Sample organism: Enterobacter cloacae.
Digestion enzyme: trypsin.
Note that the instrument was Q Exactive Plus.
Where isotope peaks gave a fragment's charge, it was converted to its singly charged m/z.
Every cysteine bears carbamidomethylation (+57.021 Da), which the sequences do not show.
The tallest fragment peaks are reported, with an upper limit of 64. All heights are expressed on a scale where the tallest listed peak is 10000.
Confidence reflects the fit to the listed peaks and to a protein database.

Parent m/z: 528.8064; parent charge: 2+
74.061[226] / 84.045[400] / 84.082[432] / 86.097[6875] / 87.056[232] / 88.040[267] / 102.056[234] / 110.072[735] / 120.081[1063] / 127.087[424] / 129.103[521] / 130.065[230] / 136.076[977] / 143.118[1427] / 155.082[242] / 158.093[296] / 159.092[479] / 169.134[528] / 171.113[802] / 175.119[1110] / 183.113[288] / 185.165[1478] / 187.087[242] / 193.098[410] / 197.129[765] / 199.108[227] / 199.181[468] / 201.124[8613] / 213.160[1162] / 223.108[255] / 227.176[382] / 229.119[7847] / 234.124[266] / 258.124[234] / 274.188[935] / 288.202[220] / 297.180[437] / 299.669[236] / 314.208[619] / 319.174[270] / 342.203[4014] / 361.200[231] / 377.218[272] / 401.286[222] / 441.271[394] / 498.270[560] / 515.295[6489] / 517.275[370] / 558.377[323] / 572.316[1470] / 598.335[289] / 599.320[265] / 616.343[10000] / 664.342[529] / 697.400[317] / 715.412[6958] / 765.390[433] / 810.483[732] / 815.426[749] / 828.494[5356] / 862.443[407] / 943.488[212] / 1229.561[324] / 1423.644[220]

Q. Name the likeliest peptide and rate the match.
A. DILVTPVGSR
Match confidence: high
Not ruled out: nothing close

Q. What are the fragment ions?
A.
| m/z | ion |
|---|---|
| 616.343 | y6 |
| 201.124 | a2 |
| 229.119 | b2 |
| 715.412 | y7 |
| 86.097 | imm L/I |
| 515.295 | y5 |
| 828.494 | y8 |
| 342.203 | b3 |
| 185.165 | internal-LV-CO |
| 213.160 | internal-LV |
| 175.119 | y1 |
| 171.113 | internal-TP-CO |
| 197.129 | internal-PV |
| 810.483 | y8-H2O |
| 314.208 | a3 |
| 498.270 | y5-NH3 |
| 169.134 | internal-PV-CO |
| 199.181 | internal-IL-CO |
| 441.271 | b4 |
| 227.176 | internal-IL |
| 697.400 | y7-H2O |
| 158.093 | y1-NH3 |
| 598.335 | y6-H2O |
| 319.174 | y3 |
| 88.040 | a1 |
| 599.320 | y6-NH3 |
| 299.669 | y6-H2O^2 |
| 199.108 | internal-TP |
| 74.061 | imm T |

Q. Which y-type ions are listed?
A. y1, y3, y5, y6, y7 and y8.

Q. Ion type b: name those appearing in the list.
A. b2, b3 and b4.